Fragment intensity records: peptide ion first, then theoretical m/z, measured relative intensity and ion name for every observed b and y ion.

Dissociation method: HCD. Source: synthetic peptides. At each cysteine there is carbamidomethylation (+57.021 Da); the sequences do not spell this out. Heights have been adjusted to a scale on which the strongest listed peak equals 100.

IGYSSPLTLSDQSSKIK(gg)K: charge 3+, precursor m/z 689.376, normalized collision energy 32
```text
147.113;8.0 <y1+>
171.113;18.0 <b2+>
334.176;8.0 <b3+>
389.251;27.0 <y2+>
402.751;2.0 <y6++>
421.208;3.0 <b4+>
466.780;2.0 <y7++>
502.335;11.0 <y3+>
508.240;2.0 <b5+>
567.809;11.0 <y9++>
605.293;2.0 <b6+>
624.351;13.0 <y10++>
630.430;6.0 <y4+>
674.875;34.0 <y11++>
717.462;10.0 <y5+>
731.417;12.0 <y12++>
779.944;100.0 <y13++>
804.494;18.0 <y6+>
819.425;2.0 <b8+>
823.460;32.0 <y14++>
839.438;3.0 <b16++>
866.976;31.0 <y15++>
932.552;13.0 <y7+>
948.507;9.0 <y16++>
960.507;4.0 <b17++>
977.018;26.0 <y17++>
1047.579;16.0 <y8+>
1134.611;52.0 <y9+>
1247.695;23.0 <y10+>
1348.743;23.0 <y11+>
1461.827;5.0 <y12+>
1558.880;8.0 <y13+>
```

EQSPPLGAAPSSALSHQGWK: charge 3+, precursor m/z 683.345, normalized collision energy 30
```text
147.113;5.0 <y1+>
258.108;25.0 <b2+>
328.169;2.0 <y5++>
333.192;2.0 <y2+>
345.140;10.0 <b3+>
371.685;2.0 <y6++>
390.214;7.0 <y3+>
428.227;2.0 <y7++>
463.746;2.0 <y8++>
518.272;10.0 <y4+>
599.304;47.0 <y11++>
634.823;19.0 <y12++>
655.331;11.0 <y5+>
698.852;28.0 <y14++>
709.352;2.0 <b7+>
742.363;20.0 <y6+>
755.394;9.0 <y15++>
780.389;4.0 <b8+>
803.920;50.0 <y16++>
851.426;2.0 <b9+>
852.447;100.0 <y17++>
855.447;10.0 <y7+>
895.963;21.0 <y18++>
926.484;6.0 <y8+>
1013.516;5.0 <y9+>
1100.548;7.0 <y10+>
1197.601;41.0 <y11+>
1268.638;10.0 <y12+>
1339.675;2.0 <y13+>
1396.697;5.0 <y14+>
1606.834;2.0 <y16+>
```

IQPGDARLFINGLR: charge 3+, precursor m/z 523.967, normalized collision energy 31
```text
175.119;2.0 <y1+>
242.150;9.0 <b2+>
530.325;21.0 <y9++>
587.838;1.0 <y10++>
616.349;4.0 <y11++>
664.875;100.0 <y12++>
728.905;1.0 <y13++>
832.504;1.0 <y7+>
```

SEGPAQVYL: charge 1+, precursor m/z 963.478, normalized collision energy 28
```text
217.082;1.0 <b2+>
274.103;7.0 <b3+>
295.165;7.0 <y2+>
371.156;3.0 <b4+>
442.193;18.0 <b5+>
522.292;10.0 <y4+>
570.252;53.0 <b6+>
669.320;100.0 <b7+>
690.382;16.0 <y6+>
747.404;25.0 <y7+>
832.384;26.0 <b8+>
```

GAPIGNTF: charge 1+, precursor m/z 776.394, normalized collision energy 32
```text
226.119;76.0 <b3+>
267.134;16.0 <y2+>
339.203;21.0 <b4+>
396.224;12.0 <b5+>
510.267;12.0 <b6+>
648.335;100.0 <y6+>
```

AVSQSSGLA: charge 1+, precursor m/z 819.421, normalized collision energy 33
```text
171.113;100.0 <b2+>
258.145;40.6 <b3+>
386.203;15.6 <b4+>
434.225;18.8 <y5+>
473.235;37.5 <b5+>
560.267;23.4 <b6+>
617.289;18.8 <b7+>
```

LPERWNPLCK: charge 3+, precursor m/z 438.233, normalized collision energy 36
```text
147.113;23.2 <y1+>
211.144;9.8 <b2+>
259.144;9.8 <y4++>
307.143;100.0 <y2+>
398.709;2.4 <b6++>
420.228;14.6 <y3+>
447.235;3.7 <b7++>
487.255;6.1 <y7++>
517.280;37.8 <y4+>
551.777;23.2 <y8++>
600.303;24.4 <y9++>
796.410;18.3 <b6+>
893.463;32.9 <b7+>
1102.546;1.2 <y8+>
```

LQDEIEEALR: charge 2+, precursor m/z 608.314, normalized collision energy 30
```text
175.119;4.0 <y1+>
242.150;29.0 <b2+>
288.203;3.0 <y2+>
357.177;8.0 <b3+>
359.240;7.0 <y3+>
486.219;6.0 <b4+>
488.283;11.0 <y4+>
551.772;5.0 <y9++>
599.304;4.0 <b5+>
617.325;28.0 <y5+>
730.409;22.0 <y6+>
859.452;17.0 <y7+>
974.479;100.0 <y8+>
1102.537;5.0 <y9+>
```

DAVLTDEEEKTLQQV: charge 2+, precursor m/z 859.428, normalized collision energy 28
```text
118.086;3.0 <y1+>
187.071;35.0 <b2+>
246.145;30.0 <y2+>
286.140;100.0 <b3+>
374.203;11.0 <y3+>
399.224;21.0 <b4+>
487.287;2.0 <y4+>
500.271;14.0 <b5+>
588.335;3.0 <y5+>
615.298;4.0 <b6+>
716.430;11.0 <y6+>
744.341;6.0 <b7+>
800.889;6.0 <b14++>
801.915;3.0 <y14++>
873.384;4.0 <b8+>
974.515;8.0 <y8+>
1002.426;5.0 <b9+>
1103.558;7.0 <y9+>
1218.585;15.0 <y10+>
1231.569;6.0 <b11+>
1319.633;16.0 <y11+>
1344.653;7.0 <b12+>
1432.717;4.0 <y12+>
1472.712;4.0 <b13+>
```

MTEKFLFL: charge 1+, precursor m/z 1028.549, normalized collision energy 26
```text
233.095;3.0 <b2+>
279.170;3.0 <y2+>
362.138;11.0 <b3+>
490.233;24.0 <b4+>
637.301;62.0 <b5+>
667.418;14.0 <y5+>
750.385;100.0 <b6+>
796.460;7.0 <y6+>
897.454;76.0 <b7+>
```

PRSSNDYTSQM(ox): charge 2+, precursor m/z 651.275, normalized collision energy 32
```text
166.053;83.0 <y1+>
254.161;9.0 <b2+>
294.112;22.0 <y2+>
329.151;6.0 <b6++>
381.144;18.0 <y3+>
410.683;3.0 <b7++>
428.225;4.0 <b4+>
461.207;11.0 <b8++>
482.192;8.0 <y4+>
504.723;4.0 <b9++>
542.268;10.0 <b5+>
657.295;100.0 <b6+>
820.358;55.0 <b7+>
921.406;47.0 <b8+>
1008.438;30.0 <b9+>
1136.497;33.0 <b10+>
```

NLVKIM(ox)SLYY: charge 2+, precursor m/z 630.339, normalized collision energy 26
```text
182.081;67.0 <y1+>
228.134;37.2 <b2+>
327.203;20.2 <b3+>
345.145;84.0 <y2+>
401.728;9.6 <b7++>
458.270;21.3 <b8++>
539.802;7.4 <b9++>
568.382;4.3 <b5+>
715.417;10.6 <b6+>
802.449;28.7 <b7+>
915.533;100.0 <b8+>
933.475;27.7 <y7+>
1032.543;47.9 <y8+>
1078.597;37.2 <b9+>
```

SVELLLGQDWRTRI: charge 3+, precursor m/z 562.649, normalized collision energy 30
```text
132.102;2.0 <y1+>
187.108;27.0 <b2+>
316.150;19.0 <b3+>
366.219;11.0 <y5++>
429.234;7.0 <b4+>
487.762;2.0 <y7++>
516.273;43.0 <y8++>
542.318;2.0 <b5+>
572.815;49.0 <y9++>
629.357;49.0 <y10++>
685.899;39.0 <y11++>
731.431;3.0 <y5+>
750.420;100.0 <y12++>
```

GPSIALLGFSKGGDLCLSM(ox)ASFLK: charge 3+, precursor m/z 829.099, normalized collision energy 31
```text
147.113;38.0 <y1+>
155.081;46.0 <b2+>
204.136;3.0 <y3++>
242.114;100.0 <b3+>
260.197;40.0 <y2+>
355.198;14.0 <b4+>
407.265;25.0 <y3+>
426.235;18.0 <b5+>
456.747;3.0 <y8++>
494.297;55.0 <y4+>
536.762;4.0 <y9++>
539.319;24.0 <b6+>
565.334;26.0 <y5+>
593.304;3.0 <y10++>
650.848;4.0 <b14++>
652.403;11.0 <b7+>
712.370;14.0 <y6+>
771.886;19.0 <y14++>
799.402;50.0 <y7+>
815.402;27.0 <y15++>
888.937;18.0 <y16++>
912.486;28.0 <y8+>
917.447;72.0 <y17++>
973.989;42.0 <y18++>
1030.531;32.0 <y19++>
1066.050;44.0 <y20++>
1072.517;29.0 <y9+>
1113.550;3.0 <b22++>
1122.592;16.0 <y21++>
1166.108;7.0 <y22++>
1185.601;17.0 <y10+>
1300.690;8.0 <b14+>
1357.649;9.0 <y12+>
1413.774;4.0 <b15+>
1414.671;36.0 <y13+>
1542.766;6.0 <y14+>
1573.804;3.0 <b16+>
1629.797;5.0 <y15+>
```